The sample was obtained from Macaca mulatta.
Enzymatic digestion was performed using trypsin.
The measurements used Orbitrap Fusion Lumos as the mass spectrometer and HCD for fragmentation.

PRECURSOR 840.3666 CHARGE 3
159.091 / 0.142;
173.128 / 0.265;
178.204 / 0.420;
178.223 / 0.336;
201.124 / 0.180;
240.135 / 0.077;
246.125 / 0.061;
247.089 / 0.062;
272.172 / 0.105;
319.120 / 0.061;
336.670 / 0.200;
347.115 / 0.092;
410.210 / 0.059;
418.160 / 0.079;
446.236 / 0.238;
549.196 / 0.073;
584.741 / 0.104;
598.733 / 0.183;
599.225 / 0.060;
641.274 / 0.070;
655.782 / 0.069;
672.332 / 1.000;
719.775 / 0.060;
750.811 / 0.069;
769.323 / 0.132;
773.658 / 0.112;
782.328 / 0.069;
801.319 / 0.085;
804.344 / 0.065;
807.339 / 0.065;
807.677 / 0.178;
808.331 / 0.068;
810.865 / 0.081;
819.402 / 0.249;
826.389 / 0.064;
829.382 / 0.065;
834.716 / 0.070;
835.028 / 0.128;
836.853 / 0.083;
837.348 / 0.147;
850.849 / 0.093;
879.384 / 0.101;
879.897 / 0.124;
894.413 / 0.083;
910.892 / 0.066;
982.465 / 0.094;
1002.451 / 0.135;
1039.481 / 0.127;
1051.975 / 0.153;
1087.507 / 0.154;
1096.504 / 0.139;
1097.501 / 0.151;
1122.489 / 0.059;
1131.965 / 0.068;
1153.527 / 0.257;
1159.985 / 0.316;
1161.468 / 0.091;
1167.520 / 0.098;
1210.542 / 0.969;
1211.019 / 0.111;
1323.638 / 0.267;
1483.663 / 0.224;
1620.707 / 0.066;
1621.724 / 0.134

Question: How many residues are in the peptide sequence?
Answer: The peptide has 23 residues.

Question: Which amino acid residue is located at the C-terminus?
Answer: R, that is, arginine.

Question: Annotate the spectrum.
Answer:
m/z 272.172: y2+
m/z 446.236: y4+
m/z 672.332: y6+
m/z 336.670: y6++
m/z 819.402: y7+
m/z 982.465: y8+
m/z 1039.481: y9+
m/z 1096.504: y10+
m/z 1153.527: y11+
m/z 1210.542: y12+
m/z 1323.638: y13+
m/z 1483.663: y14+
m/z 1620.707: y15+
m/z 810.865: y15++
m/z 1159.985: y21++
m/z 773.658: y21+++
m/z 807.339: y22+++
m/z 201.124: b2+
m/z 598.733: b10++
m/z 769.323: b15++
m/z 850.849: b16++
m/z 240.135: b3-H2O+
m/z 173.128: a2+
m/z 807.677: y22+++ 13C
m/z 1097.501: y10+ 13C

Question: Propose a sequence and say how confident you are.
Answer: VTGC(+57.02)NTEHHC(+57.02)IGGGGYFPESSPR
Confidence: almost certain
Could also be: none found